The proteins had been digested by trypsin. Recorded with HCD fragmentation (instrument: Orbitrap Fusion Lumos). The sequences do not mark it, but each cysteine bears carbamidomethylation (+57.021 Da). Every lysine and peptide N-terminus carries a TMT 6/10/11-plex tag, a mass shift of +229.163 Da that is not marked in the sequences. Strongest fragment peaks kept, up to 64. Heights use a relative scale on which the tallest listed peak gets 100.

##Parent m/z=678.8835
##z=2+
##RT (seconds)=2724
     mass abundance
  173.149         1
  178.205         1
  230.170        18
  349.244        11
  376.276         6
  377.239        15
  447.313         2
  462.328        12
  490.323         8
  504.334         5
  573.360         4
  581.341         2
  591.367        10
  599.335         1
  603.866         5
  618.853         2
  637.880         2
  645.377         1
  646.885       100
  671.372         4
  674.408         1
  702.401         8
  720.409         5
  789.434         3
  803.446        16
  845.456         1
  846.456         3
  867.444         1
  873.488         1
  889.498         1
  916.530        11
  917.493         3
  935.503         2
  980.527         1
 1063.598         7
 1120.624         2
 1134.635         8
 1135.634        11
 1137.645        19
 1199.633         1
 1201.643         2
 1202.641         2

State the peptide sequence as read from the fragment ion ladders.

The precursor at m/z 678.8835, charge 2+, has a neutral mass of 1355.752 Da.

Stepping through the y ions from the C-terminus, beginning from water plus a proton (19.018):
y1 376.276: +357.258 = K(+229.16)
y2 447.313: +71.037 = A
y3 504.334: +57.021 = G
y4 591.367: +87.033 = S
y5 720.409: +129.042 = E
y6 867.444: +147.035 = M(+15.99)
y7 980.527: +113.083 = L/I
How far from the last y ion to MH+? 376.23 = F with the terminal +229.16

b ions, from the N-terminus, starting at a proton (1.007):
b1 377.239: +376.232 = F with the terminal +229.16
b2 490.323: +113.084 = L/I

FIM(ox)ESGAK, calculated mass 1355.752 Da, is the peptide that was matched. Note that the steps do not separate L from I.

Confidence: 99%
Explained peaks: whole tag = 230.17 | a1 = 349.24 | y1 = 376.28 | b1 = 377.24 | y2 = 447.31 | a2 = 462.33 | b2 = 490.32 | y3 = 504.33 | y4-H2O = 573.36 | y4 = 591.37 | p-CH4SO(2+) = 646.89 | y5-H2O = 702.40 | y5 = 720.41 | b5-CH4SO = 789.43 | y6-CH4SO = 803.45 | b6-CH4SO = 846.46 | y6 = 867.44 | y7-CH4SO = 916.53 | b7-CH4SO = 917.49 | y7 = 980.53